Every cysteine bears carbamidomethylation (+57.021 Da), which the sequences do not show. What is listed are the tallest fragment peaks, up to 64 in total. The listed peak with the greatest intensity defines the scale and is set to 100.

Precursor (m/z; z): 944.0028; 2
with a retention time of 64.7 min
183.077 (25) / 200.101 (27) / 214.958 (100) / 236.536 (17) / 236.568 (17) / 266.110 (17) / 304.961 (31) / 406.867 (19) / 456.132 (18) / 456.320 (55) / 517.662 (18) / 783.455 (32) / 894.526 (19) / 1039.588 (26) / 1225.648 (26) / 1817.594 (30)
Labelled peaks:
456.320 → y4
783.455 → y7
1039.588 → y10
200.101 → b2
183.077 → b2-NH3
Shortlist:
1. AQYWLSVGAQPTEPVLK, fairly confident
Mods: none
Molecular formula: C88H135N21O25
Monoisotopic mass: 1885.9938 Da
Matched intensity: 35%
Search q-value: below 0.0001
From protein: Small ribosomal subunit protein bS16 (rpsP, P9WH53)
Location: 56-72

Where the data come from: The sample originates from Mycobacterium tuberculosis. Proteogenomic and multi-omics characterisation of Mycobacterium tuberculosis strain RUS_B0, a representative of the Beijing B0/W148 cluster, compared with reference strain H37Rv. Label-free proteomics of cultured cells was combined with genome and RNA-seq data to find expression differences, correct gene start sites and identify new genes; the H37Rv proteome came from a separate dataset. Sample conditions: material: cells; medium: Middlebrook 7H9 with OADC; extract: whole-cell lysate, in-gel trypsin digest. Enzyme: trypsin. Which instrument? Q Exactive.